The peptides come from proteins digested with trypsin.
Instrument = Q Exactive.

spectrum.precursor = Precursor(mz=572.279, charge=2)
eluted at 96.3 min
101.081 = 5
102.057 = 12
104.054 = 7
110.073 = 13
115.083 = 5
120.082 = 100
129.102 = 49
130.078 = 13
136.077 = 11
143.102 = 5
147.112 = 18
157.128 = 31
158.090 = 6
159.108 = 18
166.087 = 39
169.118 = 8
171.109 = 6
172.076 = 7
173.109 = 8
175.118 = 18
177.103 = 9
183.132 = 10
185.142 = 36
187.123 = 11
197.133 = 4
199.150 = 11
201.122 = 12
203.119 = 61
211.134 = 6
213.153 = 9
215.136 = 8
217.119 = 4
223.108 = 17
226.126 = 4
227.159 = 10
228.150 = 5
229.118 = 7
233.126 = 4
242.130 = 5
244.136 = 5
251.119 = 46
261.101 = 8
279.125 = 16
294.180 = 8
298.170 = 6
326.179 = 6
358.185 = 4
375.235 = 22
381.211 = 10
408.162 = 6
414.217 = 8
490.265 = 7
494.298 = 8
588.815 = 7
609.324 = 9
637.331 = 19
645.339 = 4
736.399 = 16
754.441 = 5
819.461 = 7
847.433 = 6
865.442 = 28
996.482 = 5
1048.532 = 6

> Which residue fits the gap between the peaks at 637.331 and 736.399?
The spacing of 99.068 matches valine (V), whose residue mass is 99.068.

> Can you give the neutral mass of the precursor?
1142.543 Da, which is the difference m/z − 1.00728 multiplied by 2.

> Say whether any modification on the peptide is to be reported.
The answer is no.

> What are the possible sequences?
FMEVFDSLR, 99%

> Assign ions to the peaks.
104.054 -> immonium M; 120.082 -> immonium F; 158.090 -> y1-NH3; 175.118 -> y1; 251.119 -> a2; 375.235 -> y3; 408.162 -> b3; 490.265 -> y4; 637.331 -> y5; 736.399 -> y6; 847.433 -> y7-H2O; 865.442 -> y7; 996.482 -> y8

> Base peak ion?
At m/z 120.082 the ion is immonium F, which denotes the immonium ion of phenylalanine.

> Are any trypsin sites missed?
Zero.

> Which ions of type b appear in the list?
b3.